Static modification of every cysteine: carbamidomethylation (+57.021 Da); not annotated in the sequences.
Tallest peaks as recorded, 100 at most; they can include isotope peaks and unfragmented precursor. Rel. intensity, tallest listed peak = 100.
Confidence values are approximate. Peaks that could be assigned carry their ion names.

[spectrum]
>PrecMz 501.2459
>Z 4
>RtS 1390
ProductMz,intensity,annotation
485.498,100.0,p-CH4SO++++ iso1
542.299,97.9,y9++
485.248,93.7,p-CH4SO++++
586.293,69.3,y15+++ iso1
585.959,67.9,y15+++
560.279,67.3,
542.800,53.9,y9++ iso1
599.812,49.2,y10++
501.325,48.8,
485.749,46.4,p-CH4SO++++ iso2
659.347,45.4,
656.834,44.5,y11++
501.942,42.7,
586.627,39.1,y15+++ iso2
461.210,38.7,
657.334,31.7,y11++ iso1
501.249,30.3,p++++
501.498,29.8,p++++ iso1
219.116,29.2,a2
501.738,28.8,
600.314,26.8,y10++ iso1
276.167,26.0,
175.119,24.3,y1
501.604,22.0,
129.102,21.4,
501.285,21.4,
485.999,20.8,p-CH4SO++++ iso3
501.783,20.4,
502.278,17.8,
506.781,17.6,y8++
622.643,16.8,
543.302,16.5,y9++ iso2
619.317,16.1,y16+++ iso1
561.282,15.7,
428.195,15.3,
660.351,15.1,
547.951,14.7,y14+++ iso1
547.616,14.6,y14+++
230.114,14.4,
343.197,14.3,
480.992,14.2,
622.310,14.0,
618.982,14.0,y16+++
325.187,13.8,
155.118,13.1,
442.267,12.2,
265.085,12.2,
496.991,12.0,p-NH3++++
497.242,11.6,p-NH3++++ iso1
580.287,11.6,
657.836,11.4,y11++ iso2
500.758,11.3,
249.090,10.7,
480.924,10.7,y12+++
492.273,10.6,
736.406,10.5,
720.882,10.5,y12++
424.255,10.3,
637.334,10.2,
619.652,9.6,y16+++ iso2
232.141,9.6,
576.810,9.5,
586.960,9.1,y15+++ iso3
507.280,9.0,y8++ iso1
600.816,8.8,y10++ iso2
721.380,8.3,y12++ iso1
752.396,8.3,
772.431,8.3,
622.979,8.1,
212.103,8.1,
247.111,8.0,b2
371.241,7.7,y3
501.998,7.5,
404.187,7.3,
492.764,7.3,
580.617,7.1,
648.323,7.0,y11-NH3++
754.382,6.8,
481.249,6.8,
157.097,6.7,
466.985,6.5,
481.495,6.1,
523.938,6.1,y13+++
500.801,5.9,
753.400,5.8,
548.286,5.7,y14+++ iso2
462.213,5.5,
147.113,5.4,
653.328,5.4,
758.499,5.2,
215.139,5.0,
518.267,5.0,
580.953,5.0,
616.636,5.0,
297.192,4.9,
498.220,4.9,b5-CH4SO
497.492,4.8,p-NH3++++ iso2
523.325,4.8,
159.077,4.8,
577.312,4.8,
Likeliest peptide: M(+15.99)VDAEKNDANIREEPVR
Conf.: firm
PTMs: oxidation on M1
Formula: C81H136N26O31S
Matched intensity: 57%
Backbone bonds with an ion: 11 of 16
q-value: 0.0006
Organism: Caenorhabditis elegans
Measured neutral mass: 2000.954 Da
Stretches of unproven order: N10-E14, P15-V16

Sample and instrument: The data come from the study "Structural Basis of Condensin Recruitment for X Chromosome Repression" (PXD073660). The sample material stems from Caenorhabditis elegans. The study asks how the C. elegans dosage compensation condensin IDC is recruited to the X chromosomes and identifies SDC-3 as an adaptor binding the DPY-27 elbow. Purified recombinant condensin IDC subcomplexes and SDC-3 fragments were cross-linked with BS3 and analysed by cross-linking mass spectrometry to support cryo-EM structural modelling. Recorded for this sample: treatment: BS3 cross-linking; dose: 0.5 mM BS3; extract: in-gel trypsin digest of cross-linked bands. Digested with trypsin. The peptides were measured on Orbitrap Ascend.